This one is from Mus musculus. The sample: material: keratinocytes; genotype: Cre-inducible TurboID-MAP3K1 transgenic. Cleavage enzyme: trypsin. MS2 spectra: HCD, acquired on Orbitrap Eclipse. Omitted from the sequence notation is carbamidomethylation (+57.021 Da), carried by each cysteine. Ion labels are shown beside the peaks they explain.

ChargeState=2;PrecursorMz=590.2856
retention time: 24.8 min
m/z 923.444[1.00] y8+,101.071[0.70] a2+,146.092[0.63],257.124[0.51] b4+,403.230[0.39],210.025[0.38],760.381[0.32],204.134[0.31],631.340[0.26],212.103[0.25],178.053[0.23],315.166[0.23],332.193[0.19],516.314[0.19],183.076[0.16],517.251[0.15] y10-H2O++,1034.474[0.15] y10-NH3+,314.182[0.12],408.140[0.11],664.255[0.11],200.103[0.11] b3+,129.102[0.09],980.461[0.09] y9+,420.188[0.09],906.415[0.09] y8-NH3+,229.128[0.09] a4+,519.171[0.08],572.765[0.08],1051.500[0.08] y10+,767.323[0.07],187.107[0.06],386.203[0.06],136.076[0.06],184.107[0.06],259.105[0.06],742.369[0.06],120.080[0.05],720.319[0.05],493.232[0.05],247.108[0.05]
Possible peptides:
  GAAGTWTSKTEA - probable, 90%
Elemental formula: C50H78N14O19
Precursor error: -0.1 ppm
Matched intensity: 38%
Source protein: Zinc finger SWIM domain-containing protein 7 (Zswim7, Q9CWQ2)
Taxon: Mus musculus
Neutral mass: 1178.557 Da
Stretches of unproven order: G1-A2, T5-A12